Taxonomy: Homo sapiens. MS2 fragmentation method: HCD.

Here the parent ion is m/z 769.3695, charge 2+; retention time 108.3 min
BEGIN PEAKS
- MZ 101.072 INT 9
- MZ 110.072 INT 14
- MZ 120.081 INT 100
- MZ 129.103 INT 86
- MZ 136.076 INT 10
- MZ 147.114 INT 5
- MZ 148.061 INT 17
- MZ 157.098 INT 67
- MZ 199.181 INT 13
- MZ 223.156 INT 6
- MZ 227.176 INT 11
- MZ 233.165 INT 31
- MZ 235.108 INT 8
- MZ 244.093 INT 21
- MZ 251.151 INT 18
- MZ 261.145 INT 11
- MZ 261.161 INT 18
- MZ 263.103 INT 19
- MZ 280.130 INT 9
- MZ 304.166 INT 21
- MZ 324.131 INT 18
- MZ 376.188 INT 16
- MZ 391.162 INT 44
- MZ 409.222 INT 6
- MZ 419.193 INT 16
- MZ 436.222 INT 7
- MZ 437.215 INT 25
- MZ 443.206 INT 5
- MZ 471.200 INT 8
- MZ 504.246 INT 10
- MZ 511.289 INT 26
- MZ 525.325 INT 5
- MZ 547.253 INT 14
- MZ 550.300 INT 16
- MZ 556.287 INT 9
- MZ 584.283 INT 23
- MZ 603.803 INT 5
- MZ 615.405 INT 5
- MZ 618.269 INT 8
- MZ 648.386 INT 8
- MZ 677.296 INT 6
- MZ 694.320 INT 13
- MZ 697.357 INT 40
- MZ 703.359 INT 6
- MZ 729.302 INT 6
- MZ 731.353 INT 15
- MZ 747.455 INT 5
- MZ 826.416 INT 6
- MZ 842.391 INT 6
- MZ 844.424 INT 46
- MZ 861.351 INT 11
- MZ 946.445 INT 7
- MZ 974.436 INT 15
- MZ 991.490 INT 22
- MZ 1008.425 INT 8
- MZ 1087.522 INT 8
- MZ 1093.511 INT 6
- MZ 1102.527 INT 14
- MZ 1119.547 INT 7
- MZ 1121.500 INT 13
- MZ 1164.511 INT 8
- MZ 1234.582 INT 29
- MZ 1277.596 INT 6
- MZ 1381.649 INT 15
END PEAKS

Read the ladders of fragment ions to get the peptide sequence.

In neutral form, the 2+ precursor at m/z 769.3695 has a mass of 1536.724 Da.

y series, read from the C-terminus, starting from water plus a proton (19.018):
y1 148.061: +129.043 = E
y2 261.145: +113.084 = L/I
y4 511.289: +250.144 = perhaps H + L/I (order unknown)
y 697.357: +186.068 = perhaps W, or A + D, or E + G (order unknown)
y 844.424: +147.067 = F
y 991.490: +147.066 = F
y 1119.547: +128.057 = Q
y 1234.582: +115.035 = D
y 1381.649: +147.067 = F
Remainder from the last y ion to MH+: 156.08 = perhaps R, or G + V (order unknown)

b ions, from the N-terminus, starting at a proton (1.007):
b 157.098: +156.091 = perhaps R, or G + V (order unknown)
b 304.166: +147.068 = F
b 419.193: +115.027 = D
b 547.253: +128.060 = Q
b 694.320: +147.067 = F
b 1164.511: +470.191 = an unresolved gap
b 1277.596: +113.085 = L/I
Difference between MH+ less water and the last b ion: 242.13 = perhaps E + L/I, or K + N (order unknown)

From b 1164.511, y 511.289 and the neutral mass: 137.06 = H

Together the steps give <156.091>FDQFF<186.068>HLLE, with each open stretch written as its mass. L stands for leucine or isoleucine, which have the same mass.

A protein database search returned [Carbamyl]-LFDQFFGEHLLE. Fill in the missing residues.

- [Carbamyl]-L: calculated 156.090, observed 156.091
- GE: calculated 186.064, observed 186.068
Total: 1536.725 Da calculated, 1536.724 Da from the precursor.

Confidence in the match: confident
Peak identities: imm(F) at 120.081, a1 at 129.103, b1 at 157.098, y7 at 844.424, FDQ internal at 391.162, y6 at 697.357, y10 at 1234.582, y4 at 511.289, GEHL internal at 437.215, y8 at 991.490, b2 at 304.166, DQ internal at 244.093, FD internal at 263.103, HL internal at 251.151, GEH internal at 324.131, y1 at 148.061, b3 at 419.193, y11 at 1381.649, b4 at 547.253, imm(H) at 110.072, y9-NH3 at 1102.527, b5 at 694.320, LL-CO internal at 199.181, LL internal at 227.176, y2 at 261.145, imm(Q) at 101.072, b9 at 1164.511, FGEH internal at 471.200, FD-CO internal at 235.108, y9 at 1119.547, b10 at 1277.596, b5-NH3 at 677.296, y7-H2O at 826.416, HL-CO internal at 223.156